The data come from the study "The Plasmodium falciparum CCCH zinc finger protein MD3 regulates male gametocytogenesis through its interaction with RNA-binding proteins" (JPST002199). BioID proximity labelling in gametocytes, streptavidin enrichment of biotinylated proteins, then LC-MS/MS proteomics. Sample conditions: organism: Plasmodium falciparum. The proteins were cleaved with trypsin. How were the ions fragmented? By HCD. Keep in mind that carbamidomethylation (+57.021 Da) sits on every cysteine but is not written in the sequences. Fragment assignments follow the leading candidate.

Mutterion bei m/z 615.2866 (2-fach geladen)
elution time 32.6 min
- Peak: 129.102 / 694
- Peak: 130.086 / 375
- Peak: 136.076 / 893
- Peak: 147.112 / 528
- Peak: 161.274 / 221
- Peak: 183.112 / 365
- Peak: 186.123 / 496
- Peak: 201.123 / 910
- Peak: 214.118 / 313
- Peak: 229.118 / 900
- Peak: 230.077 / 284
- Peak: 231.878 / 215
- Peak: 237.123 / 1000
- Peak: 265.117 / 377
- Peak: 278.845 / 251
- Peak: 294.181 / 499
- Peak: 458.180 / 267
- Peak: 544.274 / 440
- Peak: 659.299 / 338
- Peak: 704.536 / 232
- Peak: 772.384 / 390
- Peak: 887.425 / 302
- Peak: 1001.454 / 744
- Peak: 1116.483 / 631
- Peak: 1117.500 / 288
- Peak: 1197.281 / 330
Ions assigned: y1 +K = 147.112, y2 +F = 294.181, y4 +SY = 544.274, y5 +D = 659.299, y6 +L = 772.384, y8 +ND = 1001.454, y9 +D = 1116.483, b2 +LD = 229.118, b4 +ND = 458.180, y1-H2O = 129.102, y1-NH3 = 130.086, a2 = 201.123, DN internal = 230.077, imm. Y = 136.076
Peptide: LDNDLDSYFK
How sure: almost certain, 99%
Modifications: none
Formula: C55H80N12O20
Theoretical neutral mass: 1228.5612 Da
Backbone bonds with an ion: 7 of 9
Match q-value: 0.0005